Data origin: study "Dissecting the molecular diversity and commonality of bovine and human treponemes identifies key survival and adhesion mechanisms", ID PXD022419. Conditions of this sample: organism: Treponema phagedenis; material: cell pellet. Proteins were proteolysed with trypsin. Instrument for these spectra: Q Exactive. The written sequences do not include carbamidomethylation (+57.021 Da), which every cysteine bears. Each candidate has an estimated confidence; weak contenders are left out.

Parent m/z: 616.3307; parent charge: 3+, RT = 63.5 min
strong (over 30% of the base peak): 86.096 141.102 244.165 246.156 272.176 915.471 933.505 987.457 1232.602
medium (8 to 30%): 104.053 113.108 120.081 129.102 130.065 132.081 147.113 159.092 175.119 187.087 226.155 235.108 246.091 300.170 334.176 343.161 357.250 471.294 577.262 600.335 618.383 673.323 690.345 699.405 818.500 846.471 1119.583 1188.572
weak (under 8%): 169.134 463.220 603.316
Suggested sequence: MNITMAGNPVSLTGTLVK
Reliability: 0.60
Fragment matches: 147.113 [y1 +K], 618.383 [y6], 818.500 [y8 +SL], 246.091 [b2 +MN], 129.102 [y1-H2O], 86.096 [imm L/I], 104.053 [imm M]
Probable co-eluting peptide: IWSFVENLPK (2+), giving 244.165 [y2], 300.170 [b2], 357.250 [y3], 471.294 [y4], 600.335 [y5], 699.405 [y6], 846.471 [y7], 933.505 [y8], 1119.583 [y9]